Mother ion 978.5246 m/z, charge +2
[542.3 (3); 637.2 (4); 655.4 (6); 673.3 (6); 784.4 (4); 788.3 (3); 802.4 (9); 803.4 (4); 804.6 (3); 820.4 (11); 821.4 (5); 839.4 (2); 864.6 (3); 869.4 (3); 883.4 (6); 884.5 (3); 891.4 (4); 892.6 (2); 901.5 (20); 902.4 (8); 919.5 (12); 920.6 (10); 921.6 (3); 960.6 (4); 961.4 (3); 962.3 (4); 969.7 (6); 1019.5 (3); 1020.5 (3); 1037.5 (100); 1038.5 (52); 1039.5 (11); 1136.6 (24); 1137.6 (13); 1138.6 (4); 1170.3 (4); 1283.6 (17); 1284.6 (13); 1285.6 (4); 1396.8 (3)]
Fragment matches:
542.3: b5-18
655.4: b6-18
673.3: b6
802.4: b7-18
803.4: b7-18 13C
820.4: b7
839.4: y7
864.6: y15^2
891.4: a8
901.5: b8-18
902.4: b8-18 13C
919.5: b8
969.7: precursor-18^2
1019.5: y9-18
1037.5: y9
1038.5: y9 13C
1136.6: y10
1137.6: y10 13C
1283.6: y11
1284.6: y11 13C
1396.8: y12
Proposed peptides:
1) DLTETLFVPTSNQHLLK	90%
Modifications: none; Calculated mass: 1955.0364 Da; Matched intensity: 80%; Backbone bonds with an ion: 6 of 16; Order not shown by the fragments: D1-L2, T3-T5, P9-T10, S11-K17

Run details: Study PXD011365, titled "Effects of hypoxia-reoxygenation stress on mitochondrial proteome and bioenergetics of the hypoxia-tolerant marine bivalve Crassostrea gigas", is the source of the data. The sample originates from Magallana gigas. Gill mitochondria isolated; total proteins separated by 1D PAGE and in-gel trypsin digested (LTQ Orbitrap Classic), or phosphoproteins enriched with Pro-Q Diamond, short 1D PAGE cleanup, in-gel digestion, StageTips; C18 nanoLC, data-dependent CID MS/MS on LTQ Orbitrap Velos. Conditions of this sample: material: gill mitochondria; extract: phosphoprotein-enriched mitochondrial proteins. The enzyme used for digestion was trypsin. MS2 resolution: low (0.5 m/z tolerance).